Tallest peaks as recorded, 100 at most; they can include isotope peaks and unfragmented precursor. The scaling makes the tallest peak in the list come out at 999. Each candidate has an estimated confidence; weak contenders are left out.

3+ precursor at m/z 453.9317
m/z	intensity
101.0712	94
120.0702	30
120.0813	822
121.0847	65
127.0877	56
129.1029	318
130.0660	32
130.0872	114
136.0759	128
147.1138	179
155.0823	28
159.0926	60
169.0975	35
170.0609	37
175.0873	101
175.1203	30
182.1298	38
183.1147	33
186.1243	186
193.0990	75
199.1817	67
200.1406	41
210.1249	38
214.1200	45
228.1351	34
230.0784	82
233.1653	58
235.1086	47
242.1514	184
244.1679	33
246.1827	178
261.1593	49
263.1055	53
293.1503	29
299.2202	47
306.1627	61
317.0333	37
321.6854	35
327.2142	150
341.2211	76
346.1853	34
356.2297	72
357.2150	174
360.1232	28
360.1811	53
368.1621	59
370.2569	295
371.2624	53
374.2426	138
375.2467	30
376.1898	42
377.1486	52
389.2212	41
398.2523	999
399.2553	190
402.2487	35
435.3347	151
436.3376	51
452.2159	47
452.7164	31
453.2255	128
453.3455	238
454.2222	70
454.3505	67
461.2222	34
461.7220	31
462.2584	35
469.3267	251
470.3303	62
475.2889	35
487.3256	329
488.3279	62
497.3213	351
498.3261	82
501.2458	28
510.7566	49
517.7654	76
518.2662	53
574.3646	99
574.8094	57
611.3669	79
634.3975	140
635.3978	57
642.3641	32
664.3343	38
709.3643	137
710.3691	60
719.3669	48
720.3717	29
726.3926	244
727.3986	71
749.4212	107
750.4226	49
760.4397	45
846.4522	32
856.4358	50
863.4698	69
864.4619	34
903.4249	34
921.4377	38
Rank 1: RGLAVNDFLQVK (confidence 99%)
Matched intensity: 72%; Bond coverage: 9 of 11; Order taken from the database: R1-L3
Assignments:
- 101.0712: imm. Q
- 120.0813: imm. F
- 121.0847: imm. F M+1
- 129.1029: y1-H2O
- 130.0872: y1-NH3
- 147.1138: y1
- 186.1243: internal-VN-CO
- 200.1406: internal-QV-CO
- 214.1200: internal-VN
- 228.1351: internal-QV
- 230.0784: internal-ND
- 233.1653: internal-FL-CO
- 235.1086: internal-DF-CO
- 242.1514: internal-LQ
- 244.1679: y4^2
- 246.1827: y2
- 261.1593: internal-FL
- 263.1055: internal-DF
- 299.2202: a3
- 327.2142: b3
- 341.2211: internal-LQV
- 356.2297: y3-H2O
- 357.2150: y3-NH3
- 370.2569: a4
- 371.2624: a4 M+1
- 374.2426: y3
- 375.2467: y3 M+1
- 376.1898: internal-DFL
- 377.1486: internal-NDF
- 389.2212: internal-FLQ
- 398.2523: b4
- 399.2553: b4 M+1
- 469.3267: a5
- 470.3303: a5 M+1
- 487.3256: y4
- 488.3279: y4 M+1
- 497.3213: b5
- 498.3261: b5 M+1
- 611.3669: b6
- 634.3975: y5
- 635.3978: y5 M+1
- 709.3643: b7-NH3
- 710.3691: b7-NH3 M+1
- 726.3926: b7
- 727.3986: b7 M+1
- 749.4212: y6
- 750.4226: y6 M+1
- 846.4522: y7-NH3
- 856.4358: b8-NH3
- 863.4698: y7

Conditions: Sample species: Saccharomyces cerevisiae. The sample: material: mitochondria; genotype: fmp40 deletion; method: Orbitrap Exploris 480, DDA positive mode. Protease for the digest: trypsin. Dissociation method: HCD.